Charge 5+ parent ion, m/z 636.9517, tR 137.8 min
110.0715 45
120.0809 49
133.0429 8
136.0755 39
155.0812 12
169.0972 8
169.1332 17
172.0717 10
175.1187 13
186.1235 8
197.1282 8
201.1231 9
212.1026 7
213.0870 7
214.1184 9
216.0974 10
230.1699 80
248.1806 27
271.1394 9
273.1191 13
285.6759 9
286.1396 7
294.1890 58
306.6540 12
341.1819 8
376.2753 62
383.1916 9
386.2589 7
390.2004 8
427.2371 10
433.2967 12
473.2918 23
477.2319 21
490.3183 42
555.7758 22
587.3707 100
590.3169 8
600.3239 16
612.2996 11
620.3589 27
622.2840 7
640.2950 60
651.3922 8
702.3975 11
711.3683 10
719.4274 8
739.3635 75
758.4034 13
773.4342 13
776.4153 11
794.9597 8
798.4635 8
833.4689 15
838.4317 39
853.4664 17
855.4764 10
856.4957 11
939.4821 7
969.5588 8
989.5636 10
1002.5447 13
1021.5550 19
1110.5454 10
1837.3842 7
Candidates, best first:
1. [TMT6plex]-C[Carbamidomethyl]SYVVTNGLGVNVFK[TMT6plex]DPVADPNK[TMT6plex] [99%]
PTMs: a TMT 6/10/11-plex tag on the N-terminus, carbamidomethylation on C1, a TMT 6/10/11-plex tag on K15 and a TMT 6/10/11-plex tag on K23 | Theoretical neutral mass: 3179.7258 Da | Explained intensity: 74% | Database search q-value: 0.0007 | Protein match: Nicotinamide phosphoribosyltransferase (Nampt, Q99KQ4) | Taxon: Mus musculus | Neutral mass: 3179.722 Da | Stretches of unproven order: N7-G8, L9-V13, F14-D16, P17-V18
Fragment annotation:
y1	376.2753
y2	490.3183
y3	587.3707
y3++	294.1890
y4	702.3975
y5	773.4342
y7	969.5588
y10++	794.9597
b1	390.2004
b2	477.2319
b3	640.2950
b4	739.3635
b5	838.4317
b6	939.4821
b8	1110.5454
y2-NH3	473.2918
y3-NH3++	285.6759
y6-NH3	855.4764
b3-H2O	622.2840
a3	612.2996
a4	711.3683
internal PV-CO	169.1332
internal NG	172.0717
internal VN-CO	186.1235
internal PV	197.1282
internal VT	201.1231
internal PN	212.1026
internal DP	213.0870
internal VN	214.1184
internal TN	216.0974
internal GVN	271.1394
internal TNG	273.1191
internal VAD	286.1396
internal DPVA	383.1916
internal FK[TMT6plex]D	620.3589
internal VFK[TMT6plex]D	719.4274
imm. F	120.0809
imm. C(cam)	133.0429
imm. Y	136.0755
intact tag	230.1699

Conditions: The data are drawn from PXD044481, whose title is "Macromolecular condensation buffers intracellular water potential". Species sampled: Mus musculus. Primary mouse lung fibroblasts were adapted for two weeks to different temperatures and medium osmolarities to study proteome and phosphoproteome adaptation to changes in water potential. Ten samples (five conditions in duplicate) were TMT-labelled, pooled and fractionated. Conditions of this sample: material: primary lung fibroblasts; tmt channels: control, hypoosmotic, hyperosmotic, low temperature, high temperature (duplicates) mixed in one run. The digest was prepared with trypsin. Note that the data were acquired on Q Exactive with HCD fragmentation.